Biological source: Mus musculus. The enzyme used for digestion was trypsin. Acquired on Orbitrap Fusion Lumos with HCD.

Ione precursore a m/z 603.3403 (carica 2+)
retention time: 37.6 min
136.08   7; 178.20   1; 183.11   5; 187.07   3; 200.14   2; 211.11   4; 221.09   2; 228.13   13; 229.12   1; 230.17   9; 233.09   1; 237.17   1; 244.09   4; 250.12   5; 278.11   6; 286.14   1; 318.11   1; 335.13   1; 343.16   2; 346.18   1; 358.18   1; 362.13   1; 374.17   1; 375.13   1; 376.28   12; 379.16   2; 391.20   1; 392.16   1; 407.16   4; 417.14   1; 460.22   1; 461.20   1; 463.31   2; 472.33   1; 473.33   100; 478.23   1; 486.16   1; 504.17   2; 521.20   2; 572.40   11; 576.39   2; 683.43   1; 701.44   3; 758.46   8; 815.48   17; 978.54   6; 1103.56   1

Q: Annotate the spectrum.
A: 376.28 [y1 +K[TMT6plex]]; 473.33 [y2 +P]; 572.40 [y3 +V]; 701.44 [y4 +E]; 758.46 [y5 +G]; 815.48 [y6 +G]; 978.54 [y7 +Y]; 228.13 [b2 +IN]; 391.20 [b3 +Y]; 683.43 [y4-H2O]; 211.11 [b2-NH3]; 374.17 [b3-NH3]; 200.14 [a2]; 187.07 [GE internal]; 221.09 [YG internal]; 229.12 [EV internal]; 244.09 [GGE internal]; 250.12 [NY-CO internal]; 278.11 [NY internal]; 286.14 [GEV internal]; 335.13 [NYG internal]; 343.16 [GGEV internal]; 392.16 [NYGG internal]; 407.16 [YGGE internal]; 136.08 [immonium Y]; 230.17 [intact tag]

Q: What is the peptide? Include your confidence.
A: INYGGEVPK[TMT6plex]
Match probability: 0.99

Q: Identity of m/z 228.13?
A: mz=228.13; ion=b2; description=the first 2 residues (IN), charge 1+